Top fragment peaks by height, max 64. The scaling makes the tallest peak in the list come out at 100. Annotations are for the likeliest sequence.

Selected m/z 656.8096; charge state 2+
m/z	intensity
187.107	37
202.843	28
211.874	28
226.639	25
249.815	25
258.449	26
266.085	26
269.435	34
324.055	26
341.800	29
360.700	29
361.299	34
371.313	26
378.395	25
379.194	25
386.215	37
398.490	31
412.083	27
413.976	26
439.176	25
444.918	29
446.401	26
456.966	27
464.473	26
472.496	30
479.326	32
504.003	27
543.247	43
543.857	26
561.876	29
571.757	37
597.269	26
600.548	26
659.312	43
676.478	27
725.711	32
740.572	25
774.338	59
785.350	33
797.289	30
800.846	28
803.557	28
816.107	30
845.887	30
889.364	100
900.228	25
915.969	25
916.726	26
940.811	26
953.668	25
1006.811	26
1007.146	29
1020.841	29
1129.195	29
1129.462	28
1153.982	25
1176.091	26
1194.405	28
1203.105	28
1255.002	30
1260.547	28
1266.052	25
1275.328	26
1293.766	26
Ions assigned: 889.364: y9; 774.338: y8; 543.247: y11++; 659.312: y7; 386.215: y4; 571.757: y12++
Top candidate: LGGPVDDGSEGPGR
Assignment confidence: 0.90
Not ruled out: none
Modified residues: none
Theoretical neutral mass: 1311.6055 Da
Mass error: -0.7 ppm
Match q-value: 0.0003
Species: Chlamydomonas reinhardtii
Precursor neutral mass: 1311.605 Da
Order not shown by the fragments: L1-G2, P4-V5, G8-E10, G11-R14

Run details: Organism(s): Chlamydomonas reinhardtii. Experimental condition: material: soluble secretome of mating gametes; extract: SDS-PAGE gel slice, tryptic digest. Protease: trypsin. Which instrument? Orbitrap Fusion.